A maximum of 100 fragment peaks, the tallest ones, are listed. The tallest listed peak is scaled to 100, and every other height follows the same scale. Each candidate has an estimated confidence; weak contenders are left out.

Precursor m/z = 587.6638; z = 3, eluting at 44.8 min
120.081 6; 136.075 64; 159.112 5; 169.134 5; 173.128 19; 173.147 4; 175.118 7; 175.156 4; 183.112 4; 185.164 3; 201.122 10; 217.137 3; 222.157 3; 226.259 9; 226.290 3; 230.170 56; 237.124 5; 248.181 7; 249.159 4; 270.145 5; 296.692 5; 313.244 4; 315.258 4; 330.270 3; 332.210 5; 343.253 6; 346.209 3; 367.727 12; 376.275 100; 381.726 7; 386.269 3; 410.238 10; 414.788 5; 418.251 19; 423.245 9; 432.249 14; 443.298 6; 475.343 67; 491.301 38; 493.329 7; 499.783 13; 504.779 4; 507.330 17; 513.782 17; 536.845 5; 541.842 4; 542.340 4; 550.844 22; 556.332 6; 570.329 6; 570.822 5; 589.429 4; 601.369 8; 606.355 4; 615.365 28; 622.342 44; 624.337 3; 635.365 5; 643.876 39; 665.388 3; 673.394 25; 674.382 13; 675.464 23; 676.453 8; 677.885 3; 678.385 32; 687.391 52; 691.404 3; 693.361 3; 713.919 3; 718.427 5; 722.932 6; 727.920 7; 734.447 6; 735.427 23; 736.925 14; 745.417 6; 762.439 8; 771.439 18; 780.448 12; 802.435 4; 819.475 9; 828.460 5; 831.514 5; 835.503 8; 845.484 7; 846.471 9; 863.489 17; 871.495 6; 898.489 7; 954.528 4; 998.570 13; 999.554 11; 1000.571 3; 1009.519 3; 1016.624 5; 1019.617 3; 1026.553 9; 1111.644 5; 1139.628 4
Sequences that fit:
- [TMT6plex]-RFSAATYLMDK[TMT6plex] (confidence 99%)
PTMs: a TMT 6/10/11-plex tag on the N-terminus and a TMT 6/10/11-plex tag on K11
Molecular formula: C74[13C]8H131N17[15N]2O21S
Calculated monoisotopic mass: 1759.9697 Da
Intensity explained: 45%
Bonds covered: 8 of 10
From protein: Rab3 GTPase-activating protein non-catalytic subunit (RAB3GAP2, Q9H2M9)
Position in protein: 1065-1075
Protein's organism: Homo sapiens
Ions assigned: 376.275 y1, 136.075 immonium Y, 230.170 cleaved tag, 622.342 y3, 491.301 y2, 673.394 b4-H2O, 735.427 y4, 513.782 b7++, 863.489 b6, 432.249 b6++, 674.382 b4-NH3, 999.554 y6, 1026.553 b7, 846.471 b6-NH3, 423.245 b6-H2O++, 762.439 b5, 835.503 a6, 845.484 b6-H2O, 898.489 y5, 381.726 b5++, 120.081 immonium F, 745.417 b5-NH3, 570.329 b8++, 734.447 a5, 1111.644 a8, 1139.628 b8, 504.779 b7-H2O++, 691.404 b4, 693.361 b10++, 346.209 b4++, 386.269 b1, 1009.519 b7-NH3

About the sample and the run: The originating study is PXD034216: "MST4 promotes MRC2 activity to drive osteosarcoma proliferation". Source organism: Homo sapiens. The enzyme used for digestion was trypsin. Acquisition details: instrument Orbitrap Fusion, fragmentation HCD.